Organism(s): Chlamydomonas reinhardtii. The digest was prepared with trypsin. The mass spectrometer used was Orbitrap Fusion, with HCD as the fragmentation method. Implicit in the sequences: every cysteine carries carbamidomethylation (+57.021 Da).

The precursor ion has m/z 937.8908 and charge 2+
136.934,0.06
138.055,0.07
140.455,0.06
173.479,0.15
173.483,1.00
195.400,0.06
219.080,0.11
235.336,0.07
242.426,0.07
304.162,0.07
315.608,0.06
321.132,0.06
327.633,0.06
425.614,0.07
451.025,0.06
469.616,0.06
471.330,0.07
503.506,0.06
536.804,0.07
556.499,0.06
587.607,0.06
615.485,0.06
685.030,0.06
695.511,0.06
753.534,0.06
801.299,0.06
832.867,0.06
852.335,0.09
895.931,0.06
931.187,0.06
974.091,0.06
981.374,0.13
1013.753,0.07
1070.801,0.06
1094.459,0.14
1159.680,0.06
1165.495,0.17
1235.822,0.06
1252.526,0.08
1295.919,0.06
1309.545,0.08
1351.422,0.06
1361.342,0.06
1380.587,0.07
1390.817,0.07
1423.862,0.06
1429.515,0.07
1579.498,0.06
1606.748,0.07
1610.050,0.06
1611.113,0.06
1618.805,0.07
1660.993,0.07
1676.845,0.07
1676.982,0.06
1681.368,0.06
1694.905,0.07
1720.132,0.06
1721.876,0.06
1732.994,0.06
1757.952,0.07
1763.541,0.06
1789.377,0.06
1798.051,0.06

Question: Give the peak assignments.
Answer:
219.080 → b_2
304.162 → y_2
852.335 → y_7
981.374 → y_8
1094.459 → y_9
1165.495 → y_10
1252.526 → y_11
1309.545 → y_12
1380.587 → y_13

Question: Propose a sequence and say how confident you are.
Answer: AM[+15.9949]EFAGSAIEGMNMDER
Certainty: secure

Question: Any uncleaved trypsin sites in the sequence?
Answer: Zero.

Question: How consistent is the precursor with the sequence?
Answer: Taking 937.8895 as the calculated m/z, the error equals +1.4 ppm.